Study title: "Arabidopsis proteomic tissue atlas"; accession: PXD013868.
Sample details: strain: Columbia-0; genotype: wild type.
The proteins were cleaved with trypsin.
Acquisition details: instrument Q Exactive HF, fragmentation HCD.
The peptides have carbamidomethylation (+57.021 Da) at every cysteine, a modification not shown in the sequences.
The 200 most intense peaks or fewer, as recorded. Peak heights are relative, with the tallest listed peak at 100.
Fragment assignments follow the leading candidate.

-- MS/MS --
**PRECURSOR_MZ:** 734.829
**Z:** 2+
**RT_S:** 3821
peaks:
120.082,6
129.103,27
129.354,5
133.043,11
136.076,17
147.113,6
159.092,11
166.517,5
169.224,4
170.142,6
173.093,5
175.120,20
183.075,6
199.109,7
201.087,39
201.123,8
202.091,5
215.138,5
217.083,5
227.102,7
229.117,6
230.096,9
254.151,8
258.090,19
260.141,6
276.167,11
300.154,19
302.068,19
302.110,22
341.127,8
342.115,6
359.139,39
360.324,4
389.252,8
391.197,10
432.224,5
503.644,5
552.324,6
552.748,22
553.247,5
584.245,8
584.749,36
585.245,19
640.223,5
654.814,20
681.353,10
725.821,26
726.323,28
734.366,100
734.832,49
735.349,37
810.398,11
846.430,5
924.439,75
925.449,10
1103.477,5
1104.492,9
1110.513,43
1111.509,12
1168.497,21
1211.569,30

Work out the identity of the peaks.
175.120 y1; 276.167 y2; 389.252 y3; 552.324 y4; 681.353 y5; 810.398 y6; 924.439 y7; 1110.513 y8; 1211.569 y9; 654.814 y10++; 258.090 b2; 359.139 b3; 341.127 b3-H2O; 133.043 a1; 230.096 a2; 725.821 precursor-H2O++; 726.323 precursor-NH3++; 734.832 precursor++; 199.109 internal PT; 215.138 internal IT; 136.076 imm Y; 159.092 imm W; 925.449 y7 M+1; 1111.509 y8 M+1

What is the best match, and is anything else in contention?
CPTWNEEYITR (prob. 99%)

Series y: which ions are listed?
y1, y2, y3, y4, y5, y6, y7, y8, y9 and y10.

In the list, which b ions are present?
b2 and b3.

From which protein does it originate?
RBR-type E3 ubiquitin transferase (AXX17_At5g59710, A0A178U9G7), residues 513 to 523 (shared; other genes: 3).